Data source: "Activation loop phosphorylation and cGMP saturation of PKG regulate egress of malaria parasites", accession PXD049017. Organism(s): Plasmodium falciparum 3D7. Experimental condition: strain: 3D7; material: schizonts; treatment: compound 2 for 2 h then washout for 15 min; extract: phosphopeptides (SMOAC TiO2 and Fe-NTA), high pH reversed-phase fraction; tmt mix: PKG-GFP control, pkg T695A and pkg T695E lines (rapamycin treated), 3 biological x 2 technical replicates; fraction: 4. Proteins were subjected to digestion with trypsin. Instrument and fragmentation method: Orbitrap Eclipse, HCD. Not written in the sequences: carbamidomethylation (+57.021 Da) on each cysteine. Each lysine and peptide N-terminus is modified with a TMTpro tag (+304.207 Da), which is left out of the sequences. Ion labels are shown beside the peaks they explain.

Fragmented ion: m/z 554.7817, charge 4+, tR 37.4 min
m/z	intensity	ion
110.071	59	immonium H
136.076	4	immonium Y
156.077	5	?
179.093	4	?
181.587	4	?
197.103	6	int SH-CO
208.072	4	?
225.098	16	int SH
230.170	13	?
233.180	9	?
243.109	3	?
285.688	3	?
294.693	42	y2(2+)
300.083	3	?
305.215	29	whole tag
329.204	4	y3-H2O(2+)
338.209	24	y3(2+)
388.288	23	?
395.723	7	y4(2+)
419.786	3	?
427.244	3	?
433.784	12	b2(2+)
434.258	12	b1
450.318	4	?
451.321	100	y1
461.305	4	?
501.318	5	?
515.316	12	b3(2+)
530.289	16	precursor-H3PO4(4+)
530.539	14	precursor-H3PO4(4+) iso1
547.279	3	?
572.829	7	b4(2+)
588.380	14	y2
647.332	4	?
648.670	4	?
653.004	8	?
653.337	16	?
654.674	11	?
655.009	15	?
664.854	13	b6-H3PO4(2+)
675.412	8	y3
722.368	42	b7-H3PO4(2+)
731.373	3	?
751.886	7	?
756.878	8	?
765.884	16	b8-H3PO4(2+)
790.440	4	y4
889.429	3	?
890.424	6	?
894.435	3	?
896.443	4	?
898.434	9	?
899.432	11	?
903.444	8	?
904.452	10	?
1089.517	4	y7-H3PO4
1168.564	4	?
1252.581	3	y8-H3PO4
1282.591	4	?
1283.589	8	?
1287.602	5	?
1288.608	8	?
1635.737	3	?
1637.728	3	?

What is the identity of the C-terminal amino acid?
Lysine (K).

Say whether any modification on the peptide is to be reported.
Yes. The peptide carries the following: phosphorylation on S5.

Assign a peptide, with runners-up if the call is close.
{"EKYDS(ph)DDSHK": "99%"}

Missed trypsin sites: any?
It contains 1, located after K2.